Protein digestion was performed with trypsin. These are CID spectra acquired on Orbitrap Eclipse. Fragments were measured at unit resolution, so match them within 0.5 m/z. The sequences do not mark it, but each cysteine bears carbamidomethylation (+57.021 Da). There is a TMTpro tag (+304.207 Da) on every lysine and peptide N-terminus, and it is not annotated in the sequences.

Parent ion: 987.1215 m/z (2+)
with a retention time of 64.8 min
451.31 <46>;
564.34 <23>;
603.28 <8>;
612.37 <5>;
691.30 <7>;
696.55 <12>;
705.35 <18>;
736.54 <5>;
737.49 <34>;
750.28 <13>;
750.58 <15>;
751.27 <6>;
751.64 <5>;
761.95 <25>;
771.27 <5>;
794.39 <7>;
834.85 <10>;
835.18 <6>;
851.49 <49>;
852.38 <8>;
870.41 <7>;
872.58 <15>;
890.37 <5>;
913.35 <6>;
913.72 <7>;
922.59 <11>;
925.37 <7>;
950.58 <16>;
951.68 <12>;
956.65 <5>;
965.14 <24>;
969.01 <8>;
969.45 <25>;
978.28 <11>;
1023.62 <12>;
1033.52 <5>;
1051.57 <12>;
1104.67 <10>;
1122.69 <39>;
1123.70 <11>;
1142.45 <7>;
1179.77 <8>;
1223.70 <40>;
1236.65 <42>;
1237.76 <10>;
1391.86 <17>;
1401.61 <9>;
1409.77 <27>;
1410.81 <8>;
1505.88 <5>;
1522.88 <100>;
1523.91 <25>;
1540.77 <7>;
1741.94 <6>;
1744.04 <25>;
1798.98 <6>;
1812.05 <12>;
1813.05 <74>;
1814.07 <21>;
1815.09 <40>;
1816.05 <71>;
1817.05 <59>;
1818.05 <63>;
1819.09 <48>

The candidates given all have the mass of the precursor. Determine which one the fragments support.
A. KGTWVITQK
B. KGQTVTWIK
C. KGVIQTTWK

Result: B, KGQTVTWIK. Count of matched b and y ions: 7 for A, 19 for B and 7 for C.

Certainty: 99%
Fragment ions: 451.31 = y1 | 564.34 = y2 | 612.37 = b6^2+ | 705.35 = b7^2+ | 737.49 = b1 | 750.58 = y3 | 761.95 = b8^2+ | 794.39 = b2 | 851.49 = y4 | 852.38 = y4 isotope | 922.59 = b3 | 950.58 = y5 | 978.28 = parent-H2O^2+ | 1023.62 = b4 | 1033.52 = y6-H2O | 1051.57 = y6 | 1104.67 = b5-H2O | 1122.69 = b5 | 1123.70 = b5 isotope | 1179.77 = y7 | 1223.70 = b6 | 1236.65 = y8 | 1237.76 = y8 isotope | 1391.86 = b7-H2O | 1409.77 = b7 | 1410.81 = b7 isotope | 1505.88 = b8-NH3 | 1522.88 = b8 | 1523.91 = b8 isotope